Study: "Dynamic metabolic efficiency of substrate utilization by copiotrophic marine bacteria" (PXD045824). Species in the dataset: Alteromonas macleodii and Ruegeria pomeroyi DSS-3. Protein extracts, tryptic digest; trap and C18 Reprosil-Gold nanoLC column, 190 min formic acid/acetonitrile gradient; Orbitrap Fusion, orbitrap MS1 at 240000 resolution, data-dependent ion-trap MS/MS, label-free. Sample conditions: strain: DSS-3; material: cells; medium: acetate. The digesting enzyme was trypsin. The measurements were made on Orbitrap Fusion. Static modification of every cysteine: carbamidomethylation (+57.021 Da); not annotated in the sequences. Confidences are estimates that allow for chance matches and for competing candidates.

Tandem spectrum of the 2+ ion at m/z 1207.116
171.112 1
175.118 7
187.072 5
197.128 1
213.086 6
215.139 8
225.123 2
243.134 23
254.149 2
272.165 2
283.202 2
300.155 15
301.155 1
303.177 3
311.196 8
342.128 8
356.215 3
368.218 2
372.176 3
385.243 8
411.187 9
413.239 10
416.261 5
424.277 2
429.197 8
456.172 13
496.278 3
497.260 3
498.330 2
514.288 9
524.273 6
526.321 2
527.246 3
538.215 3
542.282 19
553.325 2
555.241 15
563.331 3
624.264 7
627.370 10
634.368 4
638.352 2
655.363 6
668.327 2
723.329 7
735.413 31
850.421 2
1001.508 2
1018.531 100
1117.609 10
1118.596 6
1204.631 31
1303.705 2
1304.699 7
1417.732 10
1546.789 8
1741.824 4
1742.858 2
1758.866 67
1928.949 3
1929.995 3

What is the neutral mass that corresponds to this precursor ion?
Computed: 2412.217 Da. Method: (m/z − 1.00728) × 2.

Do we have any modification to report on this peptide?
No, nothing to report.

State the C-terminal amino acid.
That is arginine (R).

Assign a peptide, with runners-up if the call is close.
IELEGLPDENVSVPADTAFLQR
Match probability: 99%

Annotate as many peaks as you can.
171.11 is int. GL; 175.12 is y1; 187.07 is int. EG; 197.13 is int. VP; 213.09 is int. PD; 215.14 is a2; 225.12 is b2-H2O; 243.13 is b2; 300.16 is int. LEG; 303.18 is y2; 342.13 is int. PDE; 356.22 is b3; 372.18 is int. ELE; 413.24 is int. LEGL; 416.26 is y3; 429.20 is int. ELEG; 456.17 is int. PDEN; 514.29 is a5; 524.27 is b5-H2O; 542.28 is b5; 555.24 is int. PDENV; 563.33 is y4; 627.37 is a6; 634.37 is y5; 655.36 is b6; 735.41 is y6; 1001.51 is y9-NH3; 1018.53 is y9; 1117.61 is y10; 1204.63 is y11; 1303.71 is y12; 1417.73 is y13; 1546.79 is y14; 1741.82 is y16-NH3; 1758.87 is y16; 1928.95 is y18